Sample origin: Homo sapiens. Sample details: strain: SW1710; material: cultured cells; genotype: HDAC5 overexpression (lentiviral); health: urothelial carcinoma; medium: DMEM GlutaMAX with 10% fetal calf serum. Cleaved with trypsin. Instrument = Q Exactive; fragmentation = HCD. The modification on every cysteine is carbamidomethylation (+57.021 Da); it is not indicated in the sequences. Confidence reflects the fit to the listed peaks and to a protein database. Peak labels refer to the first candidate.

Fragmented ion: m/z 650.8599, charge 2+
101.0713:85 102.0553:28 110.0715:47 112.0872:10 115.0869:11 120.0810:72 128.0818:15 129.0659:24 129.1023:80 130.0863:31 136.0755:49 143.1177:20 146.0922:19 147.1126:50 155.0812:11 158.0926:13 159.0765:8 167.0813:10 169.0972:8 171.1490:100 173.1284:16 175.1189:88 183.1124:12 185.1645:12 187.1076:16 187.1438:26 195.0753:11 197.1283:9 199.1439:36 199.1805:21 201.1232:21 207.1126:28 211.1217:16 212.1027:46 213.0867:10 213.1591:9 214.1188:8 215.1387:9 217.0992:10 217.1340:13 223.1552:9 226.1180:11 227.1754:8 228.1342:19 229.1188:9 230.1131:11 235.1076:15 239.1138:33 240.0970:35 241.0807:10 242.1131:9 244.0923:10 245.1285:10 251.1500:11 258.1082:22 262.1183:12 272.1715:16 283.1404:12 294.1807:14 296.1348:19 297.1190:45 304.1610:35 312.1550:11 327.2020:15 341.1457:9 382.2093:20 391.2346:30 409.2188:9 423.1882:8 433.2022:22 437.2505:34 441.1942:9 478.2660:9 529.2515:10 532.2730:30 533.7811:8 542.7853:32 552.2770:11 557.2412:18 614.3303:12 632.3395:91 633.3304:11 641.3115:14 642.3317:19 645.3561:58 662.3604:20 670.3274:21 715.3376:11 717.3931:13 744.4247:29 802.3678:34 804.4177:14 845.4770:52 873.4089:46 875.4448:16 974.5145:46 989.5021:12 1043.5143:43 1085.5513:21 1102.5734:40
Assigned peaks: 175.1189 = y1 +R; 304.1610 = y2 +E; 433.2022 = y3 +E; 532.2730 = y4 +V; 645.3561 = y5 +L; 744.4247 = y6 +V; 845.4770 = y7 +T; 974.5145 = y8 +E; 1102.5734 = y9 +Q; 199.1439 = b2 +VV; 327.2020 = b3 +Q; 158.0926 = y1-NH3; 1085.5513 = y9-NH3; 542.7853 = y9-H2O++; 171.1490 = a2; 101.0713 = imm(Q); 102.0553 = imm(E); 112.0872 = imm(R-NH3)
Match: VVQETVLVEER (99%)
Chemical formula: C56H97N15O20
Precursor error: +1.4 ppm
Intensity explained: 31%
Bond coverage: 9 of 10
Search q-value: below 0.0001
Source protein: Band 4.1-like protein 3 (EPB41L3, Q9Y2J2)
Protein positions: 851-861
Observed mass: 1299.705 Da
Probably mixed in: QQGLASYDYVR (2+, m/z 650.32): 437.2505 = y3; 552.2770 = y4; 715.3376 = y5; 802.3678 = y6; 873.4089 = y7; 1043.5143 = y9